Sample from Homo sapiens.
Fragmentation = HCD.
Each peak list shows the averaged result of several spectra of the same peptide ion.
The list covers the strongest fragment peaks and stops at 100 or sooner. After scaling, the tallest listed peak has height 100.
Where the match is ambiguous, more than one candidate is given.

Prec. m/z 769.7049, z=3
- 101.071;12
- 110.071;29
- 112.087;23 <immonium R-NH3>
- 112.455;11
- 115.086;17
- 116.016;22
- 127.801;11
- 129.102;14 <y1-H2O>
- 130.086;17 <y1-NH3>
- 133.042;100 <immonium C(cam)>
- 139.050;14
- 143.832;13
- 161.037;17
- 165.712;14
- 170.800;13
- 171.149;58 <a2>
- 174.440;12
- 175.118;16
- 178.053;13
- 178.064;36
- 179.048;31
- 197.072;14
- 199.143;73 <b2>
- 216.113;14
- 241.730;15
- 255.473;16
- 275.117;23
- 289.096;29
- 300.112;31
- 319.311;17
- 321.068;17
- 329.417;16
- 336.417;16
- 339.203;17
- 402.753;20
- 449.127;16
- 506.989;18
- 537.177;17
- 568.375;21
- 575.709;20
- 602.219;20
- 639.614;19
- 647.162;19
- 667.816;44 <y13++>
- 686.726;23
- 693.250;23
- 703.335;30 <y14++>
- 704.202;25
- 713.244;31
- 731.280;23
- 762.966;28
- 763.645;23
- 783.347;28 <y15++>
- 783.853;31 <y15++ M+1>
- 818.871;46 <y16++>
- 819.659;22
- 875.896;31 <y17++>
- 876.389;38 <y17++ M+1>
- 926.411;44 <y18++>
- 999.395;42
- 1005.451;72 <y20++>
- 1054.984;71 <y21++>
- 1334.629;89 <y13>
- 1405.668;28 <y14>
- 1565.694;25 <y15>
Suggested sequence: VVVGTTNAC(cam)APSARVGVC(cam)GGSC(cam)K
Confidence: fairly confident
Elemental formula: C92H159N31O32S3
Calculated mass: 2306.0930 Da
Intensity explained: 49%
Backbone bonds with an ion: 8 of 22
Species: Homo sapiens